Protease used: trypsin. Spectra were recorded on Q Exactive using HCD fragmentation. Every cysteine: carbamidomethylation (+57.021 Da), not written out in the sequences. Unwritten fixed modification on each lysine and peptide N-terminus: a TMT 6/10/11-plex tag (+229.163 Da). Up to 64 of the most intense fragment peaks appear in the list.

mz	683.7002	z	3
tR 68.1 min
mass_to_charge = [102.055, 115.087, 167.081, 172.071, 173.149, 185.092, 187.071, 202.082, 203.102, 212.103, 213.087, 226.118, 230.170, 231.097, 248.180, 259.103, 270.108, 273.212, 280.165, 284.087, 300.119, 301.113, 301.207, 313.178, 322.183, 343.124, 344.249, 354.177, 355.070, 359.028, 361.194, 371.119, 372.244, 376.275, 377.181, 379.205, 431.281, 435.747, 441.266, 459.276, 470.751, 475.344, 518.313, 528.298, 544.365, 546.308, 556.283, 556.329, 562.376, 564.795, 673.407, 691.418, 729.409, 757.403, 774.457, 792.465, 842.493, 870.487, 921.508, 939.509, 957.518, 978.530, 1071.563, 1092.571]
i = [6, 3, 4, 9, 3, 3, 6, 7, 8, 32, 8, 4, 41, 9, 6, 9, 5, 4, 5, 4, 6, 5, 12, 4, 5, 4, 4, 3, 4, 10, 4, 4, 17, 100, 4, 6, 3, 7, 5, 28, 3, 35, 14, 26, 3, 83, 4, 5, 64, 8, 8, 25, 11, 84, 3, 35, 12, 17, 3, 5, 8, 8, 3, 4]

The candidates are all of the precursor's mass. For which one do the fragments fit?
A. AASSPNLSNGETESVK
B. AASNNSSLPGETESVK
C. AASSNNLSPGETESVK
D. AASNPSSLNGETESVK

A.

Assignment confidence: 99%
Peak assignments:
  376.275 y1
  475.344 y2
  562.376 y3
  691.418 y4
  792.465 y5
  921.508 y6
  978.530 y7
  1092.571 y8
  301.207 b1
  372.244 b2
  459.276 b3
  546.308 b4
  757.403 b6
  870.487 b7
  957.518 b8
  1071.563 b9
  544.365 y3-H2O
  673.407 y4-H2O
  774.457 y5-H2O
  441.266 b3-H2O
  528.298 b4-H2O
  939.509 b8-H2O
  273.212 a1
  344.249 a2
  431.281 a3
  518.313 a4
  729.409 a6
  842.493 a7
  167.081 internal SP-H2O
  172.071 internal NG
  185.092 internal SP
  187.071 internal GE
  202.082 internal SN
  203.102 internal ET-CO
  212.103 internal PN
  213.087 internal ET-H2O
  231.097 internal ET
  259.103 internal SNG
  301.113 internal NGE
  102.055 imm. E
  230.170 whole tag